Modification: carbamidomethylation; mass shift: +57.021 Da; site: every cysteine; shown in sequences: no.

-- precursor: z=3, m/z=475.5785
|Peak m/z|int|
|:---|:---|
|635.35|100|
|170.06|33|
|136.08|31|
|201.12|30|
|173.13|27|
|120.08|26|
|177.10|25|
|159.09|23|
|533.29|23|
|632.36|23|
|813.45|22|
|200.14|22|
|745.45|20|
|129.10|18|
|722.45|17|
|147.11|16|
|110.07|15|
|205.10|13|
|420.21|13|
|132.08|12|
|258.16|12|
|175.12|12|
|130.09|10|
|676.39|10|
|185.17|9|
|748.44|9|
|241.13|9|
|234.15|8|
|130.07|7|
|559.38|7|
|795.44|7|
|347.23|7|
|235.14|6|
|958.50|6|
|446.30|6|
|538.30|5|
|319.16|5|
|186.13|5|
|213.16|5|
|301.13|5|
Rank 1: WVYYHTLDLSK - 99%
PTMs: none
Elemental formula: C69H97N15O18
Monoisotopic mass: 1423.7136 Da
Error: +0.0 ppm
Bonds covered: 5 of 10
Source protein: ubiquitinyl hydrolase 1 (Tb09.211.4910, Q38D19)
Position in protein: 377-387
Taxon: Trypanosoma brucei
Residues the ladder does not order: W1-Y4, T6-D8
Ion assignments: 136.08 [imm(Y)], 159.09 [imm(W)], 813.45 [y7], 129.10 [y1-18], 147.11 [y1], 110.07 [imm(H)], 258.16 [a2], 130.09 [y1-17], 676.39 [y6], 234.15 [y2], 795.44 [y7-18], 347.23 [y3], 958.50 [y8-18]

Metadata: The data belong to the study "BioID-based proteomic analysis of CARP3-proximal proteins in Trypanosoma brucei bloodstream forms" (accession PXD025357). The sample is from Trypanosoma brucei. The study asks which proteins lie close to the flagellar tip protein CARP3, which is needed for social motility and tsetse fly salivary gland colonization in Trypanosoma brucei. Conditions of this sample: material: cells; time: bloodstream form. The protease here was trypsin. MS used: Q Exactive. Fragment m/z values are singly charged equivalents where a charge could be assigned, and as recorded otherwise.